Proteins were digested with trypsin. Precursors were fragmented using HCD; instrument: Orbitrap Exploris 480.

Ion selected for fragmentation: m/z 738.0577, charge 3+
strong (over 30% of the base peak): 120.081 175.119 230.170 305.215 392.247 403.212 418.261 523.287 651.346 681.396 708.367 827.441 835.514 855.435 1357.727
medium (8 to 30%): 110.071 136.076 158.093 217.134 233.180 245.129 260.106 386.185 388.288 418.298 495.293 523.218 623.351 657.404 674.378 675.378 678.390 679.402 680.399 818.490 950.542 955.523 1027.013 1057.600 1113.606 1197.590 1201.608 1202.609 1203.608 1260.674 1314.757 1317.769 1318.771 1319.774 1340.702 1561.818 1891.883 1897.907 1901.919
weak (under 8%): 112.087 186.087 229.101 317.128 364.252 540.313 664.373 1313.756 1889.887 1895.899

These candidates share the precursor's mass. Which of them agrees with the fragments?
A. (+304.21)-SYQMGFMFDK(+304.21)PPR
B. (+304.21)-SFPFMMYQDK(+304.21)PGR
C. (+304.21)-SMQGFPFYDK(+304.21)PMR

The answer is (+304.21)-SMQGFPFYDK(+304.21)PMR, option C. Matching b and y ions: 2 for A, 2 for B and 14 for C.

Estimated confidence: firm
Peak assignments: R-NH3 immonium at 112.087 | F immonium at 120.081 | Y immonium at 136.076 | y1-NH3 at 158.093 | y1 at 175.119 | int(QG) at 186.087 | int(FP-CO) at 217.134 | int(PM) at 229.101 | int(FP) at 245.129 | int(MQ) at 260.106 | intact tag at 305.215 | int(MQG) at 317.128 | a1 at 364.252 | y3-NH3 at 386.185 | b1 at 392.247 | y3 at 403.212 | y4++ at 418.261 | a2 at 495.293 | int(PFYD) at 523.218 | b2 at 523.287 | a3 at 623.351 | b3 at 651.346 | b4 at 708.367 | y4-NH3 at 818.490 | a5 at 827.441 | y4 at 835.514 | b5 at 855.435 | y5 at 950.542 | int(PFYDK(+304.21)) at 955.523 | y6 at 1113.606 | y7 at 1260.674 | y8-NH3 at 1340.702 | y8 at 1357.727 | y10 at 1561.818